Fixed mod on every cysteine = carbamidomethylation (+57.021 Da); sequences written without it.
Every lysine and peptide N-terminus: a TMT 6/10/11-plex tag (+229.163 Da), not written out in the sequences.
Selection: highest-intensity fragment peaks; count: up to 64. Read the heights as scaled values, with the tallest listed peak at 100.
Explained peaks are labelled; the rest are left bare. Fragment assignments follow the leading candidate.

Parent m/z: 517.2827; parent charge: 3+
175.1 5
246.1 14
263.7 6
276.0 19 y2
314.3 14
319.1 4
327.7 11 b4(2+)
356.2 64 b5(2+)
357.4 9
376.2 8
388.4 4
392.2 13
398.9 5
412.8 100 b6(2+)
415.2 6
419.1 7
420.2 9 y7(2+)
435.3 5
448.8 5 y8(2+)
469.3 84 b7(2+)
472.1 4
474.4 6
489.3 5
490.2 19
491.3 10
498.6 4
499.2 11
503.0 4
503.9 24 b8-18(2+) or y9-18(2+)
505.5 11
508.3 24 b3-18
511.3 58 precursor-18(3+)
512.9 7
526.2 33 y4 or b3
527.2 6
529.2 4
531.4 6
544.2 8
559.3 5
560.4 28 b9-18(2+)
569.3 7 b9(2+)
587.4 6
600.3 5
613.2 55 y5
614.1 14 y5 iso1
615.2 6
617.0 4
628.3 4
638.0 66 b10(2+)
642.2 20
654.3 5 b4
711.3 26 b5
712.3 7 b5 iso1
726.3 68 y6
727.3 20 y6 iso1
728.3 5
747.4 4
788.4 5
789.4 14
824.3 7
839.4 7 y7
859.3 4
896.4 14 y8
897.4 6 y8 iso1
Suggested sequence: APQQGLLSLHPC (99%)
Mods: only the fixed ones
Error: -1.5 ppm
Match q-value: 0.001
From protein: Laminin subunit alpha-5 (LAMA5, O15230)
Residues: 1134-1145
Organism: Homo sapiens
Precursor neutral mass: 1548.826 Da
Residues whose order the peaks leave open: A1-Q4, S8-L9, P11-C12

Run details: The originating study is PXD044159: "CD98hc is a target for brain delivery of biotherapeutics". Species: Homo sapiens. Proteins were proteolysed with trypsin. Instrument and fragmentation method: Orbitrap Fusion, CID. Low-resolution MS/MS; allow 0.5 m/z on fragment masses.